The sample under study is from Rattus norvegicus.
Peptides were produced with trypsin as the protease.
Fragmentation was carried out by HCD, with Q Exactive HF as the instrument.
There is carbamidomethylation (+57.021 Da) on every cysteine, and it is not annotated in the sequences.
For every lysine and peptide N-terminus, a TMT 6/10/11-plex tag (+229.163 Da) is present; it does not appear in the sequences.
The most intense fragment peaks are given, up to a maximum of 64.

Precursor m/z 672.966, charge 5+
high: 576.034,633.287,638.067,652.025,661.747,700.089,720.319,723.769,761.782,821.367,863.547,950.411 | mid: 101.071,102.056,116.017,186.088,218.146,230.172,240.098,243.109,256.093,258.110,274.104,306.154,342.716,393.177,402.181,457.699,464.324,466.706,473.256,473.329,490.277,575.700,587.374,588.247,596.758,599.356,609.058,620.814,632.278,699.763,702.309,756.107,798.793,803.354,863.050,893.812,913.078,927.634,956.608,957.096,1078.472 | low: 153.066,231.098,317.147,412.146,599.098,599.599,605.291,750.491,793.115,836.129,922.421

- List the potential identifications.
  EGGCSTEQNADASVPENTKPKPK, probability 99%

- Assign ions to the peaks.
  immonium Q at 101.07, immonium E at 102.06, int. NA at 186.09, tag ion at 230.17, int. TE at 231.10, int. EQ-H2O at 240.10, int. QN at 243.11, int. DAS-H2O at 256.09, int. EQ at 258.11, int. DAS at 274.10, y4++ at 464.32, b3 at 473.26, y2 at 473.33, y9+++ at 576.03, a4 at 605.29, y10+++ at 609.06, b4 at 633.29, y11+++ at 638.07, y12+++ at 661.75, y13+++ at 700.09, b5-H2O at 702.31, b5 at 720.32, y14+++ at 723.77, y15+++ at 761.78, b6-H2O at 803.35, b6 at 821.37, y9++ at 863.55, y10++ at 913.08, a7 at 922.42, y4 at 927.63, b7 at 950.41, b8 at 1078.47

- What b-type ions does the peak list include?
  b3, b4, b5, b6, b7 and b8.